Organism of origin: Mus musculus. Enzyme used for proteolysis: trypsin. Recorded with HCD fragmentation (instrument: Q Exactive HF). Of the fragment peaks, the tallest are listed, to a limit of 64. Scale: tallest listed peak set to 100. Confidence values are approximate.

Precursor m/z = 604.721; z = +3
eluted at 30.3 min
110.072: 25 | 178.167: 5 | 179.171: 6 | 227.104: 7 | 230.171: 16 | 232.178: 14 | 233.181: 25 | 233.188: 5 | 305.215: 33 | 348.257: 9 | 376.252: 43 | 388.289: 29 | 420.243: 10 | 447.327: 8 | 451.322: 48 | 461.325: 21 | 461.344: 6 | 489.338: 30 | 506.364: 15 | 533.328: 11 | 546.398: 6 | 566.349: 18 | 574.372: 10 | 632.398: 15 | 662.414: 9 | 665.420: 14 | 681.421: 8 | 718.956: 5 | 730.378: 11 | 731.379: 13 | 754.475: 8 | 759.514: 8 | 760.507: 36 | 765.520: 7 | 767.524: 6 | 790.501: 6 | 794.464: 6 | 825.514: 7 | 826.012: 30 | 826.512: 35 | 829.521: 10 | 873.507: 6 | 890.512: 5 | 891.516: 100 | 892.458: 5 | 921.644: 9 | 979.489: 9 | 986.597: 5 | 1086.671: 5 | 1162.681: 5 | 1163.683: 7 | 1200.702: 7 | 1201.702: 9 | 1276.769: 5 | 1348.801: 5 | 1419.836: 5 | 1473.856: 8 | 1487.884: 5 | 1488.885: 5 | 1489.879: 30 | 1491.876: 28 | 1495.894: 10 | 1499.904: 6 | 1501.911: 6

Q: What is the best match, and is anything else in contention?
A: (+304.21)-ALK(+304.21)PEVDK(+304.21)
How sure: 0.99

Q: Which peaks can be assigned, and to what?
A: 891.516 = y5+, 451.322 = y1+, 376.252 = b1+, 305.215 = cleaved tag, 489.338 = b2+, 461.325 = b3++, 566.349 = y2+, 665.420 = y3+, 574.372 = b5++, 348.257 = a1+, 921.644 = b3+, 662.414 = y6++, 681.421 = b7++, 794.464 = y4+, 461.344 = a2+, 873.507 = y5-H2O+, 718.956 = y7++